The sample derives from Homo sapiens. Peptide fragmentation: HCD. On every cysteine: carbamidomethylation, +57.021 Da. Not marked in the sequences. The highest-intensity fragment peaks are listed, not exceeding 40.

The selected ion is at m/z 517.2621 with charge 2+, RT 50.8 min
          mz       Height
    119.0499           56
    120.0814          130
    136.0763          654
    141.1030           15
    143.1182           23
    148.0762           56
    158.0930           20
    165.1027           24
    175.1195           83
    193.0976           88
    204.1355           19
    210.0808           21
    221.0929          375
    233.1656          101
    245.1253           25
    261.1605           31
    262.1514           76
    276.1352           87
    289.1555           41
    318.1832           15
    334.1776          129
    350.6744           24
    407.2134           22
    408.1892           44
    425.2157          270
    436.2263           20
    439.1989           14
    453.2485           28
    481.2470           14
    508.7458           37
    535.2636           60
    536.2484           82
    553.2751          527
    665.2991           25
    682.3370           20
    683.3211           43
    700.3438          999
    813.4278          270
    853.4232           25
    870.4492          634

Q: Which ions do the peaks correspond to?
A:
immonium F: 120.0814
immonium Y: 136.0763
y1-NH3: 158.0930
y1: 175.1195
a2: 193.0976
b2: 221.0929
int LF-CO: 233.1656
y2-NH3: 245.1253
int LF: 261.1605
y2: 262.1514
int FQ: 276.1352
int GLF: 318.1832
b3: 334.1776
y5^2+: 350.6744
y6^2+: 407.2134
y3-NH3: 408.1892
y3: 425.2157
int FQY: 439.1989
a4: 453.2485
b4: 481.2470
precursor-NH3^2+: 508.7458
y4-H2O: 535.2636
y4-NH3: 536.2484
y4: 553.2751
y5-H2O: 682.3370
y5-NH3: 683.3211
y5: 700.3438
y6: 813.4278
y7-NH3: 853.4232
y7: 870.4492

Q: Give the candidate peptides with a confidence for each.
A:
#1 YGLFQYSR, firm, 99%

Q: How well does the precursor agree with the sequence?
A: The expected m/z is 517.2587, making the error +6.5 ppm.

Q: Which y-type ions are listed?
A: y1, y2, y3, y4, y5, y6 and y7.

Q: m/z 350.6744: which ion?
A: At m/z 350.6744 the ion is y5^2+, which denotes the last 5 residues (FQYSR), charge 2+.